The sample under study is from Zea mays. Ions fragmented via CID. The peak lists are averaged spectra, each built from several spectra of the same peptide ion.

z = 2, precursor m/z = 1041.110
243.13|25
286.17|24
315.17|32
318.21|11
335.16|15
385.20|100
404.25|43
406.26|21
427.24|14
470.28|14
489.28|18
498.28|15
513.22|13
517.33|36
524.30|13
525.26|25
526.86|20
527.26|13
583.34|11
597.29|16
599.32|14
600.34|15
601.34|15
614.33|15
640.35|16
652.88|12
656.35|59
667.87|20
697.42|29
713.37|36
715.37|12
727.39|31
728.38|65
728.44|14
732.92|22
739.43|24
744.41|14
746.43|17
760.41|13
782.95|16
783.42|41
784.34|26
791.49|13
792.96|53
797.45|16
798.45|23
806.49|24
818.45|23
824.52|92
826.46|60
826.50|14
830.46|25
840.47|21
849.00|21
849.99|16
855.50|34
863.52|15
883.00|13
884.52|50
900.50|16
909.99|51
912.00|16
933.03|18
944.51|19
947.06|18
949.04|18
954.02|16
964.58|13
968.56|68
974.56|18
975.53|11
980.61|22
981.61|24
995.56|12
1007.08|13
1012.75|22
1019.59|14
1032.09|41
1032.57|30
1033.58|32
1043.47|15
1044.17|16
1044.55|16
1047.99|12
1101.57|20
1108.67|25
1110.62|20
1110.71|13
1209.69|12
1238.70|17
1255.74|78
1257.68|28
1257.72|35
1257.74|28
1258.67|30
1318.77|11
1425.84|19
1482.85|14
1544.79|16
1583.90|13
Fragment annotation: 404.25 -> y4, 517.33 -> y5, 824.52 -> y8, 980.61 -> y9, 1108.67 -> y10, 1255.74 -> y11, 1425.84 -> y13, 1482.85 -> y14, 1583.90 -> y15, 849.00 -> y16 2+, 884.52 -> y17 2+, 949.04 -> y18 2+, 385.20 -> b4, 498.28 -> b5, 599.32 -> b6, 656.35 -> b7, 727.39 -> b8, 826.46 -> b9, 1101.57 -> b11, 1257.68 -> b12, 782.95 -> b15 2+, 883.00 -> b17 2+, 806.49 -> y8-H2O, 1238.70 -> y11-NH3, 732.92 -> y14-H2O 2+, 783.42 -> y15-H2O 2+, 840.47 -> y16-NH3 2+, 830.46 -> b16-H2O 2+, 909.99 -> b18-NH3 2+, 286.17 -> a3, 1032.09 -> p-H2O 2+, 1032.57 -> p-NH3 2+, 243.13 -> LE internal, 981.61 -> y9 iso1, 1258.67 -> b12 iso1
Best hit: ALEALTGAVFQRPPLISAVK
Match confidence: almost certain, 99%
Next best: none
Monoisotopic mass: 2080.2045 Da | Intensity explained: 48% | Order not shown by the fragments: A1-L2, P13-L15, A18-K20